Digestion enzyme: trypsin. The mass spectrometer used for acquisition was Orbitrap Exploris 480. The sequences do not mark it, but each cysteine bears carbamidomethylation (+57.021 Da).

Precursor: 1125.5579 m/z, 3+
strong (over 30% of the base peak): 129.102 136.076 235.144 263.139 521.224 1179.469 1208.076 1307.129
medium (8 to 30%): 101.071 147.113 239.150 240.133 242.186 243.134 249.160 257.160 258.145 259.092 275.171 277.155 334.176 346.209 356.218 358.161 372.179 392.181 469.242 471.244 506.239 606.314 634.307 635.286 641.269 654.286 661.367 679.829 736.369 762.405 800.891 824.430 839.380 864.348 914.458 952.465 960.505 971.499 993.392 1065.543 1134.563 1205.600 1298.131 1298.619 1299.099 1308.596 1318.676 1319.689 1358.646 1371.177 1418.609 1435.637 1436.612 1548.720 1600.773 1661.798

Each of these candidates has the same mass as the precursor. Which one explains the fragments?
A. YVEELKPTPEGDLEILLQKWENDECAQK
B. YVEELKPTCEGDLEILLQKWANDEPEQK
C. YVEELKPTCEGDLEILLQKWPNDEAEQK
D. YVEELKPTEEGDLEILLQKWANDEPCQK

Answer: A (YVEELKPTPEGDLEILLQKWENDECAQK). For the b and y ions, the match counts are 27 for A, 11 for B, 11 for C and 11 for D.

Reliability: 0.99
Peaks accounted for: 101.071: Q immonium, 129.102: y1-18, 136.076: Y immonium, 147.113: y1, 235.144: a2, 242.186: internal LK, 243.134: internal EL, 257.160: y2-18, 258.145: y2-17, 259.092: internal EE, 263.139: b2, 275.171: y2, 346.209: y3, 356.218: internal LEI, 358.161: internal VEE, 372.179: internal EEL, 392.181: b3, 471.244: internal VEEL, 506.239: y4, 521.224: b4, 606.314: a5, 634.307: b5, 635.286: y5, 654.286: y10^2, 679.829: b12^2, 736.369: b13^2, 762.405: b6, 800.891: b14^2, 864.348: y7, 952.465: y15^2, 960.505: b8, 993.392: y8, 1179.469: y9, 1208.076: y20^2, 1298.131: y22-18^2, 1298.619: y22-17^2, 1307.129: y22^2, 1358.646: b12, 1371.177: y23^2, 1418.609: y11-17, 1435.637: y11, 1548.720: y12, 1600.773: b14, 1661.798: y13